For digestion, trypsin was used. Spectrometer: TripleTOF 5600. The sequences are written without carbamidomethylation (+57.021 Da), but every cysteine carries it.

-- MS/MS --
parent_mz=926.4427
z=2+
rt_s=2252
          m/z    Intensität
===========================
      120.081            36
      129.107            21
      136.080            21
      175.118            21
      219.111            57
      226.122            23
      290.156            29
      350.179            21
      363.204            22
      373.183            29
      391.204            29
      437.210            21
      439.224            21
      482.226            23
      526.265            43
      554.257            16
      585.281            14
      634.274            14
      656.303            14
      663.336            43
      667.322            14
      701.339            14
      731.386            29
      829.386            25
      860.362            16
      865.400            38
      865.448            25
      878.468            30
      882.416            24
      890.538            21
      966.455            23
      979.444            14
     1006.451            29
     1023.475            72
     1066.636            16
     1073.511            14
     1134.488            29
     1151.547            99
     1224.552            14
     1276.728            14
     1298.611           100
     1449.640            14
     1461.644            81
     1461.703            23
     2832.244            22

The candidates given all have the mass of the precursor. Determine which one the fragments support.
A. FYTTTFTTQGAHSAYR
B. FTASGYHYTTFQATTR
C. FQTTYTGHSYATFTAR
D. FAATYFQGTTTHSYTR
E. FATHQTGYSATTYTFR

D - FAATYFQGTTTHSYTR. Matches (b and y ions) = 1 for A, 1 for B, 1 for C, 15 for D and 3 for E.

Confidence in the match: firm
Fragment assignments: 120.081 = F immonium, 175.118 = y1, 219.111 = b2, 290.156 = b3, 363.204 = a4, 373.183 = b4-H2O, 391.204 = b4, 439.224 = y3, 526.265 = y4, 554.257 = b5, 701.339 = b6, 829.386 = b7, 865.400 = y7, 966.455 = y8, 1006.451 = y9-NH3, 1023.475 = y9, 1151.547 = y10, 1298.611 = y11, 1461.703 = y12